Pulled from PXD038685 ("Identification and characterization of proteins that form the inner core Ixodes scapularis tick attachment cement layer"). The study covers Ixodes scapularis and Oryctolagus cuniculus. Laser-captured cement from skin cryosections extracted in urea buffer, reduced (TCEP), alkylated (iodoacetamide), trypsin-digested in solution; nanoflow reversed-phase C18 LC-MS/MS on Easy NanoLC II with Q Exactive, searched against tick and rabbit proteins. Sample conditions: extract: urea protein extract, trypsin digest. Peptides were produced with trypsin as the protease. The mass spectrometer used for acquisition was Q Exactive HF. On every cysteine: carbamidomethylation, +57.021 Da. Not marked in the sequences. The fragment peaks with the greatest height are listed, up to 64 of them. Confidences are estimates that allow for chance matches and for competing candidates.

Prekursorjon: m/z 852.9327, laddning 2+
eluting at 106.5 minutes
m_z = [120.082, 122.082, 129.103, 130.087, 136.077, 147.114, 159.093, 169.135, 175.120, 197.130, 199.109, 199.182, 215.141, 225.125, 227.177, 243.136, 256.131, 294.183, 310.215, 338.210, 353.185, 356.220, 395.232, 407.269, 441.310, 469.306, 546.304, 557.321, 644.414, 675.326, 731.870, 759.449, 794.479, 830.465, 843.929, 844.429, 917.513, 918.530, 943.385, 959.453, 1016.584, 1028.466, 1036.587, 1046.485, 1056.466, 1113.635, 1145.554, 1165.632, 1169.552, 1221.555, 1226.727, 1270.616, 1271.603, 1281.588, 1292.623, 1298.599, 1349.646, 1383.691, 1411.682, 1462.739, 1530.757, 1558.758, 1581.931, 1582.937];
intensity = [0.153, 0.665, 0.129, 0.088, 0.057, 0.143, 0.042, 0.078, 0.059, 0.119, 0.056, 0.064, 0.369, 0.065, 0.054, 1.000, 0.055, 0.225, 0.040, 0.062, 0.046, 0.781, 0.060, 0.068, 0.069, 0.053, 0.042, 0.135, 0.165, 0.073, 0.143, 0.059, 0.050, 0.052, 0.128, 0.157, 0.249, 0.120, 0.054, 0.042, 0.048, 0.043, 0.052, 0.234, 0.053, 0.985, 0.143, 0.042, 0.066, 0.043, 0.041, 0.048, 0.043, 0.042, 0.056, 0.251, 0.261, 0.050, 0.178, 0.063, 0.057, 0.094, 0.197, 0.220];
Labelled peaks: 147.114 [y1 +K]; 294.183 [y2 +F]; 407.269 [y3 +L]; 959.453 [y8]; 1046.485 [y9 +S]; 1145.554 [y10 +V]; 1292.623 [y11 +F]; 1349.646 [y12 +G]; 675.326 [y12(2+)]; 1462.739 [y13 +I]; 731.870 [y13(2+)]; 243.136 [b2 +EL]; 356.220 [b3 +I]; 1169.552 [b11]; 1298.599 [b12 +E]; 1411.682 [b13 +L]; 1558.758 [b14 +F]; 129.103 [y1-H2O]; 130.087 [y1-NH3]; 1028.466 [y9-H2O]; 225.125 [b2-H2O]; 338.210 [b3-H2O]; 395.232 [b4-H2O]; 215.141 [a2]; 1383.691 [a13]; 1530.757 [a14]; 843.929 [parent-H2O(2+)]; 199.182 [internal LI-CO]; 227.177 [internal LI]; 120.082 [imm(F)]; 844.429 [parent-H2O(2+) isotope]
Match: ELIGFVSEGSQELFK and a sodium ion in place of a proton (+21.982 Da), position not fixed by the fragments
Confidence: 0.90
Source protein: Putative salivary protein (8037993, Q4PN05); Residues: 80-94; Organism: Ixodes scapularis